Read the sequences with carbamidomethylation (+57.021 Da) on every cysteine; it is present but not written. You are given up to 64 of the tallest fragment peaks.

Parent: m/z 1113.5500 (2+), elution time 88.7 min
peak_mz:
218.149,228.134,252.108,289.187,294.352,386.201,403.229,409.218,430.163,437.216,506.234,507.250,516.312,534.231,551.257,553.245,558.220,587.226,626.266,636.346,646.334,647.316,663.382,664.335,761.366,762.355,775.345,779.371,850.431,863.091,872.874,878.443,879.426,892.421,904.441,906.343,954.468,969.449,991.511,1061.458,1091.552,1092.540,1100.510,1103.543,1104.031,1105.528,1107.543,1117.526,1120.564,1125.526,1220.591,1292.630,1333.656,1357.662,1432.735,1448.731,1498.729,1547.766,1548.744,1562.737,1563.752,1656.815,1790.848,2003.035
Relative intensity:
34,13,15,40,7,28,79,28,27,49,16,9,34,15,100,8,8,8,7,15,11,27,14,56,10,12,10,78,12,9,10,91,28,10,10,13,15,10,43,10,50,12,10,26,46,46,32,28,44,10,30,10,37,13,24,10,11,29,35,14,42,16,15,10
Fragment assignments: 218.149 y2, 289.187 y3, 403.229 y4, 516.312 y5, 663.382 y6, 1091.552 y10, 1220.591 y11, 1333.656 y12, 1432.735 y13, 437.216 b4, 551.257 b5, 664.335 b6, 1562.737 b14, 386.201 y4-NH3, 954.468 y17-H2O 2+, 534.231 b5-NH3, 646.334 b6-H2O, 647.316 b6-NH3, 409.218 a4, 636.346 a6, 228.134 int(NI), 252.108 int(HN), 1563.752 b14 isotope
Proposed peptides:
* LGEHNIEVLEGNEQFINAAK at M+1 [90%]
PTMs: none | Theoretical neutral mass: 2224.1124 Da | Explained intensity: 48% | Neutral mass: 2225.085 Da (M+1 peak)

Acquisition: Biological source: Homo sapiens. The proteins were cleaved with trypsin. Fragmentation by HCD.